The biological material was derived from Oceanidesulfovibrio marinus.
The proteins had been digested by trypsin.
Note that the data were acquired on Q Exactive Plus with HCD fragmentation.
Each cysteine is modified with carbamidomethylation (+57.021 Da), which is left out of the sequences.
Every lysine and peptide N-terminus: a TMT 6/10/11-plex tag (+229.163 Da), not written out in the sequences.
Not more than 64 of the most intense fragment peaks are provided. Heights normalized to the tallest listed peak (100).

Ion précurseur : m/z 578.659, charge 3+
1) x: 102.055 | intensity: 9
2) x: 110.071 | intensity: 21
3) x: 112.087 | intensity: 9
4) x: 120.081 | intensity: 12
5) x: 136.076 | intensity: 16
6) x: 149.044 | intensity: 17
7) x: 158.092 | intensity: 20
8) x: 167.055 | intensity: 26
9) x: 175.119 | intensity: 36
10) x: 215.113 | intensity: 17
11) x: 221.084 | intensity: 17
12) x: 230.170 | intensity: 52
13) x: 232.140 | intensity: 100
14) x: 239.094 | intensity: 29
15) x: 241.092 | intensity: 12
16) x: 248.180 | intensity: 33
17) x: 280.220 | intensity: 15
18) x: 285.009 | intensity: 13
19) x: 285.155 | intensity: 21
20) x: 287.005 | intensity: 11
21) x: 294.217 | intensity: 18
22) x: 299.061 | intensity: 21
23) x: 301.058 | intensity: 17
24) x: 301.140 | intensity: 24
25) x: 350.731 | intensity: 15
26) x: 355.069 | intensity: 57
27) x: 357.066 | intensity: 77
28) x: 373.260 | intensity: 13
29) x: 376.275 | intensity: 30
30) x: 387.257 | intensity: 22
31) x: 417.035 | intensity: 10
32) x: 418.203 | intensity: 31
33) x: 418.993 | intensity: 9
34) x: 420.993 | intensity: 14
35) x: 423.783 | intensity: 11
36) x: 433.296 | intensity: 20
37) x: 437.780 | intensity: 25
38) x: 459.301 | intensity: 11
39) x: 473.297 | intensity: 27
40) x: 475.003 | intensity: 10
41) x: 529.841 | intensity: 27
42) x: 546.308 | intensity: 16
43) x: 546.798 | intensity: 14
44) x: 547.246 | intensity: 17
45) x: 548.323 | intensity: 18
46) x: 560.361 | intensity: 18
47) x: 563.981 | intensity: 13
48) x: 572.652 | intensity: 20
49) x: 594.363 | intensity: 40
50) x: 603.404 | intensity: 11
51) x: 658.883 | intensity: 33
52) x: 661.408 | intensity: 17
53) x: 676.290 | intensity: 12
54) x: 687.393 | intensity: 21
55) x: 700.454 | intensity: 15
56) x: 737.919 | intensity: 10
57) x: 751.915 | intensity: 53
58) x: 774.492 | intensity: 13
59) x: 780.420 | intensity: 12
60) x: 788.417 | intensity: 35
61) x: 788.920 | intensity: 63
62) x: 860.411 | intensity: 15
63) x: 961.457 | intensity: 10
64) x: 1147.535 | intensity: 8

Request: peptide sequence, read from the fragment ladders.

Since the precursor at m/z 578.659 has charge 3+, its neutral mass is 1732.955 Da.

The y-ion series, read from the C-terminus, with a start of 19.018 (water plus a proton):
y1 175.119: +156.101 = R
y2 232.140: +57.021 = G
y 418.203: +186.063 = possibly W, or A + D, or E + G
y 547.246: +129.043 = E
y 676.290: +129.044 = E
y 860.411: +184.121 = possibly A + L/I
y 961.457: +101.046 = T
y 1147.535: +186.078 = W
Delta mass, final y ion to intact peptide (MH+): 586.43 = K(+229.16) with the terminal +229.16

These steps get as far as KWT[184.121 Da]EE[186.063 Da]GR, leaving the gaps open.

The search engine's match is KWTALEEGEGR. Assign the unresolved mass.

AL weighs 184.121, for the gap of 184.121.
GE weighs 186.064, for the gap of 186.063.
The whole peptide comes to 1732.951 Da, against 1732.955 measured.

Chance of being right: 0.99
Assignments: 175.12: y1, 232.14: y2, 418.20: y4, 547.25: y5, 676.29: y6, 860.41: y8, 961.46: y9, 1147.54: y10, 294.22: b1^2, 387.26: b2^2, 437.78: b3^2, 473.30: b4^2, 529.84: b5^2, 594.36: b6^2, 658.88: b7^2, 687.39: b8^2, 751.92: b9^2, 780.42: b10^2, 158.09: y1-NH3, 215.11: y2-NH3, 572.65: prec-H2O^3, 102.06: imm(E), 112.09: imm(R-NH3), 230.17: cleaved tag